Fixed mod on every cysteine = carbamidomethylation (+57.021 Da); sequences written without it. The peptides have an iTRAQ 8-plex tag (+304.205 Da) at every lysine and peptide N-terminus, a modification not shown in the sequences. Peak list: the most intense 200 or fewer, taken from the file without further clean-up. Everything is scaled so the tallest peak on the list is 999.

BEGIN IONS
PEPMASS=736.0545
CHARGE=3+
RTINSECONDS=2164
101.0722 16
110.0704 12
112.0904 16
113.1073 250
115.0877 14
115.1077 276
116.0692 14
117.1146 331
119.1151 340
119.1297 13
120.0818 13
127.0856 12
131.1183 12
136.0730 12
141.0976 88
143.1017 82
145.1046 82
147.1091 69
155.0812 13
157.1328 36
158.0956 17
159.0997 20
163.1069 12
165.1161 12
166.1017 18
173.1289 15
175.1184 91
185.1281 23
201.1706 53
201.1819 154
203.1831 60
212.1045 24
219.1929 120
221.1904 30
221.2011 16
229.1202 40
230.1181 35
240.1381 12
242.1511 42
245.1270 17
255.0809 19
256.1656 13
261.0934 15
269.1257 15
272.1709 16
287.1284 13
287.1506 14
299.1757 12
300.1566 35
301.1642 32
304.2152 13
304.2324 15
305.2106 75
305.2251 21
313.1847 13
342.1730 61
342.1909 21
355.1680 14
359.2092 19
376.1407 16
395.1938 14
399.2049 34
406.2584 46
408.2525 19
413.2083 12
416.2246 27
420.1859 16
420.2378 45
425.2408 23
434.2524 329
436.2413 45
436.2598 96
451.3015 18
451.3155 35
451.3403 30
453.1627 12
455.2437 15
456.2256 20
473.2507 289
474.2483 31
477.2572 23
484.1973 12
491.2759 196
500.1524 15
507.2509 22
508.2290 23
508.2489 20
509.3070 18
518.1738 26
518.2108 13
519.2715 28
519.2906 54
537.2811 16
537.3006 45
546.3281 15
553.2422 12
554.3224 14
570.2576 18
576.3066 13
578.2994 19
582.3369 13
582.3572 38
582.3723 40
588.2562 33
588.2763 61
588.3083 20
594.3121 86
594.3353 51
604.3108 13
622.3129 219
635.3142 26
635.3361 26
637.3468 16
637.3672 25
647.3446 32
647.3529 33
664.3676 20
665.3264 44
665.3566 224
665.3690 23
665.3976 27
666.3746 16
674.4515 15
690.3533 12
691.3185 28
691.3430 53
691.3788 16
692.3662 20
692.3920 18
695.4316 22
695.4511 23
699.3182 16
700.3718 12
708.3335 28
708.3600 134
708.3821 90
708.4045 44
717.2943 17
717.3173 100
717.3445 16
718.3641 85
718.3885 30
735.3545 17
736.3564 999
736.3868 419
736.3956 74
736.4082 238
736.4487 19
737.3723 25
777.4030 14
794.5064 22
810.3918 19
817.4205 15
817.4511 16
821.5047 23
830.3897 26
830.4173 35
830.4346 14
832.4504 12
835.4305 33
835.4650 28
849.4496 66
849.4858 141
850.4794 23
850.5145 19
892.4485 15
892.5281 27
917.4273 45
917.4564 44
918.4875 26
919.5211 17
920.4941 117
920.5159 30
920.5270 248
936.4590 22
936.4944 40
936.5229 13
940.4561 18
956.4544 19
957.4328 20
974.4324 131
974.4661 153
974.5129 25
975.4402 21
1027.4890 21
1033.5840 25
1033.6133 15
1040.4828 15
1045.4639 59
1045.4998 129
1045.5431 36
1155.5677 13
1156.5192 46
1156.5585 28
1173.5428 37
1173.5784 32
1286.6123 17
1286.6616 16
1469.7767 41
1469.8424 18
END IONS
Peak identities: 101.0722: Q immonium | 113.1073: reporter ion | 115.1077: reporter ion | 117.1146: reporter ion | 119.1151: reporter ion | 175.1184: y(1) | 212.1045: internal GGP | 245.1270: y(2)-NH3 | 256.1656: internal ALA | 305.2106: tag ion | 313.1847: internal QAL | 342.1730: y(3)-NH3 | 359.2092: y(3) | 399.2049: y(4)-NH3 | 408.2525: a(1) | 416.2246: y(4) | 436.2598: b(1) | 455.2437: y(5)-H2O | 456.2256: y(5)-NH3 | 473.2507: y(5) | 509.3070: a(2) | 519.2906: b(2)-H2O | 537.3006: b(2) | 570.2576: y(6)-H2O | 588.2763: y(6) | 635.3142: y(13)-NH3++ | 637.3672: a(3) | 647.3529: b(3)-H2O | 665.3566: b(3) | 699.3182: y(7)-H2O | 717.3173: y(7) | 718.3885: b(4)-H2O | 830.3897: y(8) | 832.4504: b(5)-NH3 | 835.4305: y(17)++ | 849.4858: b(5) | 892.5281: a(6) | 917.4273: y(9) | 920.5159: b(6) | 956.4544: y(10)-H2O | 957.4328: y(10)-NH3 | 974.4661: y(10) | 1027.4890: y(11)-H2O | 1033.5840: b(7) | 1045.4998: y(11) | 1156.5192: y(12)-NH3 | 1173.5428: y(12) | 1286.6123: y(13)
Interpretation: MTQALALQAGSLEDGGPSR, 99%
PTMs: only the fixed ones | Chemical formula: C85[13C]7H156N27[15N]O32S | Theoretical neutral mass: 2205.1366 Da | Explained intensity: 33% | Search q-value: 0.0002 | Taxon: Felis catus | Observed mass: 2205.142 Da

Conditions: Sample organism: Felis catus. Recorded for this sample: time: 7 days post-infection. Peptides were generated by digestion with trypsin. Data were collected on TripleTOF 5600.